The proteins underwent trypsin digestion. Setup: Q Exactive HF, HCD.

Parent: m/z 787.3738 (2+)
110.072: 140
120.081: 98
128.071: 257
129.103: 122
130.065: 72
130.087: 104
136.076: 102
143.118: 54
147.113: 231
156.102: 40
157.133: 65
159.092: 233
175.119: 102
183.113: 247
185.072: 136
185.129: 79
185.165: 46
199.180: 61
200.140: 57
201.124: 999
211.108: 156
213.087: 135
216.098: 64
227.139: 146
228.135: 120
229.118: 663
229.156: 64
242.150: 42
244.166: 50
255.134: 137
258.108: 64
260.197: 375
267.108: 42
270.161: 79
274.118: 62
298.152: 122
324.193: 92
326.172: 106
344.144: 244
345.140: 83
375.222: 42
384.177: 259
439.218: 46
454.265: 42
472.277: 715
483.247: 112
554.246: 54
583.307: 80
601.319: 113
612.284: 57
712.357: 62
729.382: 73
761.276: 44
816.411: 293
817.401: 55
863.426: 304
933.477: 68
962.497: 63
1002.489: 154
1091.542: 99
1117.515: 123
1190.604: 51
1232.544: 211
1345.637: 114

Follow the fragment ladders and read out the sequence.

At charge 2+, a precursor m/z of 787.3738 gives a neutral mass of 1572.733 Da.

From the C-terminus, the y series, with water plus one proton (19.018) as its origin:
y1 147.113: +128.095 = K
y2 260.197: +113.084 = L/I
y3 375.222: +115.025 = D
y4 472.277: +97.055 = P
y5 601.319: +129.042 = E
y6 729.382: +128.063 = Q
y7 816.411: +87.029 = S
y8 1002.489: +186.078 = W
y9 1117.515: +115.026 = D
y10 1232.544: +115.029 = D
y11 1345.637: +113.093 = L/I
Delta mass, final y ion to intact peptide (MH+): 228.10 = a gap, perhaps D + L/I, or E + V, or M + P, or N + N

So far the sequence reads [228.10 Da]LDDWSQEPDLK, with masses in place of the unread parts. L is written for L/I.

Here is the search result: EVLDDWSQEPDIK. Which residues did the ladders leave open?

228.10 Da is EV, whose residues add up to 228.111.
Calculated mass 1572.731 Da; observed 1572.733 Da.

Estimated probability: 0.99
Assignments:
129.103 y1-H2O
130.087 y1-NH3
147.113 y1
159.092 immonium W
201.124 a2
211.108 b2-H2O
213.087 internal PD
216.098 internal SQ
229.118 b2
258.108 internal QE
260.197 y2
274.118 internal WS
324.193 b3-H2O
326.172 internal PDI
344.144 internal LDD
345.140 internal SQE
375.222 y3
439.218 b4-H2O
454.265 y4-H2O
472.277 y4
554.246 b5-H2O
583.307 y5-H2O
601.319 y5
712.357 y6-NH3
729.382 y6
816.411 y7
1002.489 y8
1117.515 y9
1232.544 y10
1345.637 y11